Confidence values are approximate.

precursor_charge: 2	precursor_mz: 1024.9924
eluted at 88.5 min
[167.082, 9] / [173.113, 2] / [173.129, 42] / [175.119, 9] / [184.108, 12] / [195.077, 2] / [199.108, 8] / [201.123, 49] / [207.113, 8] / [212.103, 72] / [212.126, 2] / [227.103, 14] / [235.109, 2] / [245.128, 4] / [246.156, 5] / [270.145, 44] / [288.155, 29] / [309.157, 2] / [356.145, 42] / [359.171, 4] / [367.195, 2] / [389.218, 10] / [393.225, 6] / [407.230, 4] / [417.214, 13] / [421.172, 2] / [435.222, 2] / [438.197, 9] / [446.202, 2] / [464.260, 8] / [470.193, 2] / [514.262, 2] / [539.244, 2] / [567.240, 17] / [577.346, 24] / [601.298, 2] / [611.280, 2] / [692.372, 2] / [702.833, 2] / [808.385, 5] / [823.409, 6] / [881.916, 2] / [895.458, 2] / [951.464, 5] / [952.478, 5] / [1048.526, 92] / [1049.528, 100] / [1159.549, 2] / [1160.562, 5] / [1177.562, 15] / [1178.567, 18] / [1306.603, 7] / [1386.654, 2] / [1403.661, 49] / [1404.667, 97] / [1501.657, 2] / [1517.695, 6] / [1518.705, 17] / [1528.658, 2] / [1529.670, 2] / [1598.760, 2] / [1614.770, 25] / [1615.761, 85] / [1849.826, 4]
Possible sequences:
- TVSFPNPEEPGAMDLAFAR, 99%
PTMs: none; Elemental formula: C91H137N23O29S; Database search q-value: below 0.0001; Order taken from the database: T1-V2, G11-A12
Assigned peaks:
- y10+i, 1049.53
- y10, 1048.53
- internal PN, 212.10
- y13, 1403.66
- b2, 201.12
- b3-18, 270.15
- internal PEE, 356.15
- a2, 173.13
- b3, 288.16
- y15, 1614.77
- y5, 577.35
- y11+i, 1178.57
- internal PNPEE, 567.24
- y11, 1177.56
- internal PE, 227.10
- b4-18, 417.21
- internal PN-28, 184.11
- y1, 175.12
- internal PNPE, 438.20
- internal SF-28, 207.11
- y4, 464.26
- internal PE-28, 199.11
- y12, 1306.60
- y7, 823.41
- y14, 1517.70
- y3, 393.23
- y2, 246.16
- y9, 951.46
- a4, 407.23
- internal FPN, 359.17
- internal FP, 245.13
- y6, 692.37
- internal PNP, 309.16
- b5-18, 514.26
- internal SFPN, 446.20
- b4, 435.22
- y11-18, 1159.55
- internal SF, 235.11
- y13-17, 1386.65

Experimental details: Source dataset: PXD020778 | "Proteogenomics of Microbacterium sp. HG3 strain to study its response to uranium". Organism: Microbacterium sp. The sample: strain: HG3. Proteins were proteolysed with trypsin. Run on Q Exactive HF.